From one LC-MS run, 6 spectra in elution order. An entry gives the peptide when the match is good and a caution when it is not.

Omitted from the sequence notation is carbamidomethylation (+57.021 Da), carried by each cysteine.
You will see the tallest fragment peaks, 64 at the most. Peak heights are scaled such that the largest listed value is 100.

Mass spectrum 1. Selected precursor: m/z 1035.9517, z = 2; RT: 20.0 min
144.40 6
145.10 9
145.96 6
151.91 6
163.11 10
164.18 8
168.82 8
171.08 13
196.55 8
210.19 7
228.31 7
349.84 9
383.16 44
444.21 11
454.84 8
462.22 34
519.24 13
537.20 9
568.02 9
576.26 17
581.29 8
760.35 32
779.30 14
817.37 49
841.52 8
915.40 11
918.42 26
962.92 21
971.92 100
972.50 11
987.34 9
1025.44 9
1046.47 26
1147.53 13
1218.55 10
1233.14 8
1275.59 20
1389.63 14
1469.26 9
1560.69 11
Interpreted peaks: 171.08 -> int(P[+15.9949]G); 383.16 -> int(P[+15.9949]GPD); 760.35 -> y8; 779.30 -> b9-NH3; 817.37 -> y9; 915.40 -> y21^2; 918.42 -> y10; 962.92 -> y22-H2O^2; 971.92 -> y22^2; 1025.44 -> b12; 1046.47 -> y12; 1147.53 -> y13; 1218.55 -> y14; 1275.59 -> y15; 1389.63 -> y16; 1560.69 -> y18
Candidate peptides:
- GAP[+15.9949]GPDGNNGATGATGP[+15.9949]SGGP[+15.9949]GEK, about even

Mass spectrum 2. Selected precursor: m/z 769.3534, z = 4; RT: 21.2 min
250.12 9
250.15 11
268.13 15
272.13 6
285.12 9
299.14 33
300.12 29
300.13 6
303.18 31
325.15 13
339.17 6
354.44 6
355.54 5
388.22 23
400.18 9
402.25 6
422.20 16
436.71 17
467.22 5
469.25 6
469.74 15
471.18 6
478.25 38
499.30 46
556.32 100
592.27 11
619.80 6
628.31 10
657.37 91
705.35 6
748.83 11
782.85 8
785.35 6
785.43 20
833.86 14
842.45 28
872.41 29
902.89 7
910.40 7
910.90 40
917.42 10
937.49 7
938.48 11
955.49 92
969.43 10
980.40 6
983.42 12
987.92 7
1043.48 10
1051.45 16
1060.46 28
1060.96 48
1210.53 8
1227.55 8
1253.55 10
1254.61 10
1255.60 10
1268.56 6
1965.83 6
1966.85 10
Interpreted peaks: 250.12 -> b3-H2O; 250.15 -> y5^2; 268.13 -> b3; 299.14 -> int(P[+15.9949]GQ); 300.12 -> int(GEP[+15.9949]); 303.18 -> y3; 325.15 -> b4; 400.18 -> int(P[+15.9949]GQT); 402.25 -> y4; 422.20 -> b5; 469.25 -> y10-H2O^2; 469.74 -> y10-NH3^2; 478.25 -> y10^2; 499.30 -> y5; 556.32 -> y6; 592.27 -> b7; 657.37 -> y7; 785.43 -> y8; 842.45 -> y9; 910.90 -> b20^2; 917.42 -> y29^3; 937.49 -> y10-H2O; 955.49 -> y10; 1051.45 -> b23-H2O^2; 1060.46 -> b23^2; 1060.96 -> b23^2 isotope; 1254.61 -> y13; 1255.60 -> y13 isotope; 1268.56 -> b14
Candidate peptides:
- GP[+15.9949]PGPP[+15.9949]GPP[+15.9949]GSQGHTGHAGEP[+15.9949]GEP[+15.9949]GQTGPVGAR, less likely
- GPP[+15.9949]GPP[+15.9949]GP[+15.9949]PGSQGHTGHAGEP[+15.9949]GEP[+15.9949]GQTGPVGAR, less likely

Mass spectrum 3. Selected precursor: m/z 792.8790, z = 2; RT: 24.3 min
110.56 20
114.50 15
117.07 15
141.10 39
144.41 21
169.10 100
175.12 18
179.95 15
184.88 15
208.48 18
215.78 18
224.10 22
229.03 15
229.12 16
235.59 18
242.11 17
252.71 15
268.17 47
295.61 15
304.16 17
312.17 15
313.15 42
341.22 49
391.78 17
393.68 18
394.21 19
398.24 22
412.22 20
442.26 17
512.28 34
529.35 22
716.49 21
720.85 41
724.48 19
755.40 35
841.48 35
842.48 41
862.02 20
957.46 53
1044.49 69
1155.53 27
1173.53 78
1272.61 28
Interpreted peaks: 141.10 -> int(PA-CO); 169.10 -> int(PA); 224.10 -> b3-H2O; 229.12 -> int(VE); 242.11 -> b3; 268.17 -> int(PAV); 313.15 -> b4; 341.22 -> y3; 394.21 -> b5-H2O; 398.24 -> y4; 412.22 -> b5; 512.28 -> y5; 720.85 -> y15^2; 755.40 -> y8; 957.46 -> y10; 1044.49 -> y11; 1155.53 -> y12-H2O; 1173.53 -> y12; 1272.61 -> y13
Candidate peptides:
- GSPAVESSDATANGPPK, almost certain
Formula: C65H105N19O27
Error: +0.5 ppm
Species: Sparus aurata
Termini: one end was not made by the enzyme

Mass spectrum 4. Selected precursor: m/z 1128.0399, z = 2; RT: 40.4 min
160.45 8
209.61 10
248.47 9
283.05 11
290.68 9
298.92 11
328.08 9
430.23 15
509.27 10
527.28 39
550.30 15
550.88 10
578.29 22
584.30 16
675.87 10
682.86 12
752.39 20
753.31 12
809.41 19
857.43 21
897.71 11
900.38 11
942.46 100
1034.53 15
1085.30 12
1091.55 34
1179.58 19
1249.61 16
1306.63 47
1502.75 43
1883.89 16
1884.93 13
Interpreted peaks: 430.23 -> y4; 527.28 -> y5; 584.30 -> y6; 752.39 -> y8; 753.31 -> b10; 809.41 -> y9; 857.43 -> y20^2; 942.46 -> y22^2; 1034.53 -> y11; 1091.55 -> y12; 1249.61 -> y14; 1306.63 -> y15; 1502.75 -> y17
Candidate peptides:
- GDAGAP[+15.9949]GPGGPVGASGPQGPAGPP[+15.9949]GP[+15.9949]K, less likely

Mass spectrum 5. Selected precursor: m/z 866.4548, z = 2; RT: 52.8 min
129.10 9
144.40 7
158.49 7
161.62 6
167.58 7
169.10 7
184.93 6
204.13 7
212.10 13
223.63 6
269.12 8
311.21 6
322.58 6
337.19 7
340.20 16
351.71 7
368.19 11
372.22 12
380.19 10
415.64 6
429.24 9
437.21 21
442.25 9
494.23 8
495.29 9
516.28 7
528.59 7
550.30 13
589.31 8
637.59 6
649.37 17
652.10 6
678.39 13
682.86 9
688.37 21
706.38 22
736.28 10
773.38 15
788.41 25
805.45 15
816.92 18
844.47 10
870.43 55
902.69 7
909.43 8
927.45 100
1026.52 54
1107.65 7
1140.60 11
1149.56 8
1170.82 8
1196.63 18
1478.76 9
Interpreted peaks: 129.10 -> a2; 169.10 -> int(PA); 204.13 -> y2; 212.10 -> int(GPG); 269.12 -> int(GPGG); 340.20 -> a5; 368.19 -> b5; 372.22 -> y4; 380.19 -> int(PGGPA); 429.24 -> y5; 437.21 -> int(PGGPAG); 495.29 -> int(PAGIVG); 516.28 -> y6; 678.39 -> a9; 682.86 -> y16^2; 688.37 -> b9-H2O; 706.38 -> b9; 773.38 -> y9; 788.41 -> y19^2; 805.45 -> b10; 816.92 -> y20^2; 844.47 -> b11-H2O; 870.43 -> y10; 909.43 -> y11-H2O; 927.45 -> y11; 1026.52 -> y12; 1196.63 -> y14; 1478.76 -> y18
Candidate peptides:
- VGPGGPAGIVGPP[+15.9949]GSSGPAGK, more likely than not

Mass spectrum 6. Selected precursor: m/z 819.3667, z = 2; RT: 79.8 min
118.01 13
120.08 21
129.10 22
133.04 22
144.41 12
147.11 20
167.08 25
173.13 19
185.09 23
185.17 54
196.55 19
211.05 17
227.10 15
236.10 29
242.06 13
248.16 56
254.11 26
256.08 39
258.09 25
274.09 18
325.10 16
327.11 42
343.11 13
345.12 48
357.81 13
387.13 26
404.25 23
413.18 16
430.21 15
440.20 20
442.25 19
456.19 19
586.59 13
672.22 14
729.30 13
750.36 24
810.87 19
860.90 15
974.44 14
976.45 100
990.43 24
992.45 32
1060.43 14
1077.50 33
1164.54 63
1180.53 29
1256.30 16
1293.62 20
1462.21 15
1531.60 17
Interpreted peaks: no ion series assigned
Candidate peptides: unassigned

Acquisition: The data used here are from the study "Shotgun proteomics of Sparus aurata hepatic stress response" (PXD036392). Taxonomy: Sparus aurata. Conditions of this sample: material: liver; trial: net handling; time: 45 days. The digesting enzyme was trypsin. The peptides were measured on Q Exactive.